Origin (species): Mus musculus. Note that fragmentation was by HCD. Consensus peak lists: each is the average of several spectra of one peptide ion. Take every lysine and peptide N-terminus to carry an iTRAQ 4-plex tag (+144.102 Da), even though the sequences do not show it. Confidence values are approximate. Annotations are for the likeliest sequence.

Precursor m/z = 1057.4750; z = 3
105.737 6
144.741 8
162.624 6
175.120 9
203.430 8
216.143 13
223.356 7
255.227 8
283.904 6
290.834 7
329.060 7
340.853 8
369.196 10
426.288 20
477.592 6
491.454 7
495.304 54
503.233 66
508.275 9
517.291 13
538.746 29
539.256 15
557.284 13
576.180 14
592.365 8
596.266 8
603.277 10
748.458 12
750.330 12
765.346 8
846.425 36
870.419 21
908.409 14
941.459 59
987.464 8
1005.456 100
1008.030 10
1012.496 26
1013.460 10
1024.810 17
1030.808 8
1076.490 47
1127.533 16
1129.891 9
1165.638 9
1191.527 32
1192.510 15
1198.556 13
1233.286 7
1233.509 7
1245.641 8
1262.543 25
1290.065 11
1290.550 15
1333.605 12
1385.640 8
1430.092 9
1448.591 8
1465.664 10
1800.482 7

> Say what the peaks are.
- 175.120: y1
- 369.196: y3
- 603.277: y5
- 750.330: y6
- 908.409: y8
- 1005.456: y9
- 503.233: y9 2+
- 1076.490: y10
- 538.746: y10 2+
- 1191.527: y11
- 596.266: y11 2+
- 1262.543: y12
- 1333.605: y13
- 1448.591: y14
- 216.143: b1
- 426.288: b3
- 846.425: b7
- 941.459: y9-CH4SO
- 987.464: y9-H2O
- 1012.496: y10-CH4SO
- 1127.533: y11-CH4SO
- 1198.556: y12-CH4SO
- 495.304: b4-H3PO4
- 592.365: b5-H3PO4
- 748.458: b7-H3PO4
- 1024.810: parent-H3PO4 3+
- 539.256: y10 2+ iso1

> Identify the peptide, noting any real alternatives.
1. APLS[+79.9663]PGVTTTLTDDEDAADAPGTFSM[+15.9949]GHR, probability 99%

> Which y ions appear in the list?
y1, y3, y5, y6, y8, y9, y10, y11, y12, y13 and y14.

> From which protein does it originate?
Coiled-coil domain-containing protein 9B (Ccdc9b, A3KGF9), residues 135 to 163.

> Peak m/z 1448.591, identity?
m/z 1448.591: y14, the last 14 residues (DAADAPGTFSMGHR), charge 1+.